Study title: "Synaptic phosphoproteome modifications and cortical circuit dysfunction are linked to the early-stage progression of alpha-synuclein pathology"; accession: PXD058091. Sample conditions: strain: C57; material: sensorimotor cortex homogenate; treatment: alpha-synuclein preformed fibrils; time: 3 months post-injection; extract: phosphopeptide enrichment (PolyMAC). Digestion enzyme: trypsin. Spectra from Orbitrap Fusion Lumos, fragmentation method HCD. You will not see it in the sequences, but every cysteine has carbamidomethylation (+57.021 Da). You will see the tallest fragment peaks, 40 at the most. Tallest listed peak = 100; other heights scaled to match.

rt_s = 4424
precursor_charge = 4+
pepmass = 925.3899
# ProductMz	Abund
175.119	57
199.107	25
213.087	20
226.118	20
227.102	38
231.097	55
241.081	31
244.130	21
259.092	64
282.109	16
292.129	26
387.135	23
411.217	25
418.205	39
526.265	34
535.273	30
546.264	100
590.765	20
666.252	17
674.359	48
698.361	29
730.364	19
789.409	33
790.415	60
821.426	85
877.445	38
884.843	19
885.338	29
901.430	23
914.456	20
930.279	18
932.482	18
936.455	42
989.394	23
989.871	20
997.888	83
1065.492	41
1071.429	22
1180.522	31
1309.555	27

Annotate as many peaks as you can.
- y1, 175.119
- y3, 418.205
- y4, 546.264
- y5, 674.359
- y6, 821.426
- y6^2, 411.217
- y7, 936.455
- y8, 1065.492
- y9, 1180.522
- y9^2, 590.765
- y10, 1309.555
- b2, 259.092
- b8, 932.482
- b9^2, 535.273
- b12^2, 730.364
- y14-H3PO4^2, 884.843
- y16-H3PO4^2, 997.888
- b2-H2O, 241.081
- b8-H2O, 914.456
- b9-H2O^2, 526.265
- a2, 231.097
- PE-CO internal, 199.107
- PE internal, 227.102
- DK internal, 244.130
- YQ internal, 292.129
- PEC internal, 387.135
- y14-H3PO4^2 isotope, 885.338

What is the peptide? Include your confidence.
EEIDKFGIHVYQFPECDS(ph)DEDEDFKQQDR, probability 99%

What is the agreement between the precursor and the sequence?
The computed m/z is 925.3871; the error is therefore +3.0 ppm.

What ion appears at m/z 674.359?
m/z 674.359 is y5: the last 5 residues (KQQDR), charge 1+.

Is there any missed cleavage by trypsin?
It contains 2, located after K5 and K25.

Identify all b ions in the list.
b2, b8, b9 and b12.